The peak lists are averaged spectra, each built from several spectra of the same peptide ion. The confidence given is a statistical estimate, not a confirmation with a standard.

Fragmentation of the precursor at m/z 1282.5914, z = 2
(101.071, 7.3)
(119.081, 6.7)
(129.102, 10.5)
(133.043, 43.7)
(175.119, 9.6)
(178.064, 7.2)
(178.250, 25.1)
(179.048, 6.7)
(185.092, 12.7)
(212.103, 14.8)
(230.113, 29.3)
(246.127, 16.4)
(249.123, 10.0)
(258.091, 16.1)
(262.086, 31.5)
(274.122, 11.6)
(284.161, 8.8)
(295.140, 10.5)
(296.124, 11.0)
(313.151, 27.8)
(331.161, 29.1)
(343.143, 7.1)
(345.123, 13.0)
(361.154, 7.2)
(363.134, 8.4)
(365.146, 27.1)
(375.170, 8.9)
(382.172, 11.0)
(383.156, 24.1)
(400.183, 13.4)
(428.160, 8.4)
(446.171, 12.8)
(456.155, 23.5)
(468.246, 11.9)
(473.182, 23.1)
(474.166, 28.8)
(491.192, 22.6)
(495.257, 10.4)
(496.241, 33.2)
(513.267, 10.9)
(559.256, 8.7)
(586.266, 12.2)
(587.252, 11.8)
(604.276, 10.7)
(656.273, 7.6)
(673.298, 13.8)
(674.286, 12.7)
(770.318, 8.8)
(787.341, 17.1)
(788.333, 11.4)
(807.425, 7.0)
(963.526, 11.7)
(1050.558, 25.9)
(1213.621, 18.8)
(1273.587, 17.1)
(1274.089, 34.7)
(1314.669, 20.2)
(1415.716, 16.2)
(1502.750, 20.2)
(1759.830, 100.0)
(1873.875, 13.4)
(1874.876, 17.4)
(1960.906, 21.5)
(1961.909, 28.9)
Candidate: QTTC[+57.0215]ISNPC[+57.0215]STTYSRPLTFVSSG
Match confidence: almost certain
Mods: carbamidomethylation on C4 and carbamidomethylation on C9; Formula: C107H170N30O39S2; Monoisotopic mass: 2563.1683 Da; Cleavages seen: 14 of 22; Protein: Keratin-associated protein 11-1 (KRTAP11-1, Q8IUC1); Taxon: Homo sapiens; Order not shown by the fragments: Q1-T2, P8-C9, P16-T18, F19-G23
Marked peaks: {"101.07": "a1", "133.04": "immonium C(cam)", "212.10": "b2-H2O", "230.11": "b2", "246.13": "internal C[+57.0215]I-CO", "249.12": "internal TF", "258.09": "internal PC[+57.0215]", "262.09": "internal TC[+57.0215]", "274.12": "internal C[+57.0215]I", "313.15": "b3-H2O", "331.16": "b3", "343.14": "internal C[+57.0215]IS-H2O", "345.12": "internal PC[+57.0215]S", "361.15": "internal C[+57.0215]IS", "363.13": "internal TTC[+57.0215]", "375.17": "internal TC[+57.0215]I", "446.17": "internal PC[+57.0215]ST", "473.18": "b4-H2O", "474.17": "b4-NH3", "491.19": "b4", "496.24": "y5", "586.27": "b5-H2O", "587.25": "b5-NH3", "604.28": "b5", "673.30": "b6-H2O", "674.29": "b6-NH3", "787.34": "b7-H2O", "788.33": "b7-H2O+i", "807.43": "y8", "963.53": "y9", "1050.56": "y10", "1213.62": "y11", "1273.59": "prec-H2O^2", "1274.09": "prec-NH3^2", "1314.67": "y12", "1415.72": "y13", "1502.75": "y14", "1759.83": "y16", "1873.88": "y17", "1874.88": "y17+i", "1960.91": "y18", "1961.91": "y18+i"}

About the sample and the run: Derived from Homo sapiens. Fragmentation by HCD.